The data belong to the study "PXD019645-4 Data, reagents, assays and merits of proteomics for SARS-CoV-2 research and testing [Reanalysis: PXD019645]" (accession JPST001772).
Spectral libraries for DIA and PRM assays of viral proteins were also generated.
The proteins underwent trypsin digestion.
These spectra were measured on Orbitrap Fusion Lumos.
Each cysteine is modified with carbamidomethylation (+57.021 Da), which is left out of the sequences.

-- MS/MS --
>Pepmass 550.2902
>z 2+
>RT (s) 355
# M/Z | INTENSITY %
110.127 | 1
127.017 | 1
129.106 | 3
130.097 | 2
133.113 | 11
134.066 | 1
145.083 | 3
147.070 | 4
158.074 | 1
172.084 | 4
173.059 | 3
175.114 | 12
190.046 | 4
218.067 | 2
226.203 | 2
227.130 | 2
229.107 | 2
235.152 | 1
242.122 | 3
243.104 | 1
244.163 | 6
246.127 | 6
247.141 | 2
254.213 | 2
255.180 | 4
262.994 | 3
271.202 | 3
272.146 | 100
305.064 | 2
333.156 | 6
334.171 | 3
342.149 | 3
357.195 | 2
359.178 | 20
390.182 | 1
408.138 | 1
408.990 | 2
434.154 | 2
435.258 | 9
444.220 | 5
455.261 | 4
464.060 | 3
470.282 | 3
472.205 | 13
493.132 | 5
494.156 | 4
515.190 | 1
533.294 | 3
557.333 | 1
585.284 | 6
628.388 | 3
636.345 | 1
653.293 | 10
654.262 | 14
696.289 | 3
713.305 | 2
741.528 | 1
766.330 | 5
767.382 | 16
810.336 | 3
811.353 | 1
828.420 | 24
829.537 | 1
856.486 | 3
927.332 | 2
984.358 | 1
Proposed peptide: DQDLIKDPR
Conf.: confident, 99%
Other candidates: nothing close
Molecular formula: C46H78N14O17
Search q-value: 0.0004
Observed mass: 1098.566 Da
Interpreted peaks: y1 at 175.114; y5 at 628.388; y7 at 856.486; b4 at 472.205; b5 at 585.284; b6^2+ at 357.195; b7 at 828.420; b7-NH3 at 811.353